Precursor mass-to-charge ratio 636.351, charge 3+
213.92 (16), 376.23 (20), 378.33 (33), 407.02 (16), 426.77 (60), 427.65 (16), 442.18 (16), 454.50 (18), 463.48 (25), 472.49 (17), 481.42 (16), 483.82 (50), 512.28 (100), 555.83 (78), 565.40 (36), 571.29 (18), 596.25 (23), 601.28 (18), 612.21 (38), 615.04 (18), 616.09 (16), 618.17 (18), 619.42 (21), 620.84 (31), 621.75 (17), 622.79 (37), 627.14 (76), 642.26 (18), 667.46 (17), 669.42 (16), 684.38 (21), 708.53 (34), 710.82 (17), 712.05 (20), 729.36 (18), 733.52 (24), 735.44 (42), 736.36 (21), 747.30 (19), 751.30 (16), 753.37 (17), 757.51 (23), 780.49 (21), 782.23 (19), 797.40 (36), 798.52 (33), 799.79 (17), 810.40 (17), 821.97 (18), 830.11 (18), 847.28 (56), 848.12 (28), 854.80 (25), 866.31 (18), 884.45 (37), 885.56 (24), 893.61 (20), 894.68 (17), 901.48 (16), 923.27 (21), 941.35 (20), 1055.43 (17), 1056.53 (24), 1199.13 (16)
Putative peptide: NVVEELLSGNPHIEK(tmt)
Confidence: confident, 99%
Lower-ranked matches: none
Modifications: a TMT 6/10/11-plex tag on K15 | Calculated mass: 1906.0363 Da | Intensity explained: 44% | Backbone bonds with an ion: 10 of 14 | From protein: Calcineurin B homologous protein 3 (TESC, Q96BS2) | Position in protein: 137-151 | Species: Homo sapiens | Measured neutral mass: 1906.031 Da
Peak labels: [(376.23, "y1 +K(tmt)"), (378.33, "y4++ +HIE"), (426.77, "y5++ +P"), (483.82, "y6++ +N"), (512.28, "y7++ +G"), (555.83, "y8++ +S"), (612.21, "y9++ +L"), (733.52, "y11++ +EL"), (847.28, "y13++ +VE"), (565.40, "y13+++"), (213.92, "b2 +NV"), (442.18, "b4 +VE"), (571.29, "b5 +E"), (684.38, "b6 +L"), (797.40, "b7 +L"), (884.45, "b8 +S"), (941.35, "b9 +G"), (1055.43, "b10 +N"), (601.28, "y3-NH3"), (757.51, "b14-H2O++"), (885.56, "b8 13C")]

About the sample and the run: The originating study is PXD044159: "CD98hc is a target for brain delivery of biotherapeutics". Sample organism: Homo sapiens. Proteins were digested with trypsin. Instrument: Orbitrap Fusion (fragmentation by CID). Fragments were measured at unit resolution, so match them within 0.5 m/z.